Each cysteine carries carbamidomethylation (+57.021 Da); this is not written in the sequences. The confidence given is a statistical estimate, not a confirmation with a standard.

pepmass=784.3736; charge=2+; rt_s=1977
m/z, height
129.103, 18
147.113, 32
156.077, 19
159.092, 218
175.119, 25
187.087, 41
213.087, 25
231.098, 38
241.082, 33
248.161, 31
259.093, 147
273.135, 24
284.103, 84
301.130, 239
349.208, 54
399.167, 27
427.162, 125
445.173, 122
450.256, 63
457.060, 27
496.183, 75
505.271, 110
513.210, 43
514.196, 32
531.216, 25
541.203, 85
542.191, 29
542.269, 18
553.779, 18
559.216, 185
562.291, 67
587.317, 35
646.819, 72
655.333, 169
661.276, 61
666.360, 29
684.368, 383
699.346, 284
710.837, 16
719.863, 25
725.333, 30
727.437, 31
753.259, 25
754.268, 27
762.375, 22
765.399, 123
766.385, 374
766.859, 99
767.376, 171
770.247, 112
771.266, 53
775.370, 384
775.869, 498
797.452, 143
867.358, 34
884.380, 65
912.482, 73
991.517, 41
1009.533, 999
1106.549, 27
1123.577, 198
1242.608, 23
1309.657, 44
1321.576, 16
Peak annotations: y1 at 147.113, y2 at 248.161, y3 at 349.208, y4 at 450.256, y5 at 587.317, y6 at 684.368, y7 at 797.452, y8 at 912.482, y9 at 1009.533, y9²⁺ at 505.271, y10 at 1123.577, y10²⁺ at 562.291, y11 at 1309.657, y11²⁺ at 655.333, b2 at 259.093, b3 at 445.173, b4 at 559.216, b7 at 884.380, y1-H2O at 129.103, y6-H2O at 666.360, y9-H2O at 991.517, y10-NH3 at 1106.549, y10-NH3²⁺ at 553.779, y11-NH3²⁺ at 646.819, b2-H2O at 241.082, b3-H2O at 427.162, b4-H2O at 541.203, b4-NH3 at 542.191, b6-NH3 at 754.268, b7-NH3 at 867.358, a2 at 231.098, precursor-H2O²⁺ at 775.370, int(PD) at 213.087, int(WN-CO) at 273.135, int(WN) at 301.130, int(WNPD) at 513.210, W immonium at 159.092, precursor-H2O²⁺ 13C at 775.869
Ranking: {"EEWNPDLPHTTTK": 0.99}
PTMs: none
Chemical formula: C69H102N18O24
Explained intensity: 73%
Precursor neutral mass: 1566.733 Da

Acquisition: This one is from Homo sapiens. For these spectra the fragmentation method was HCD.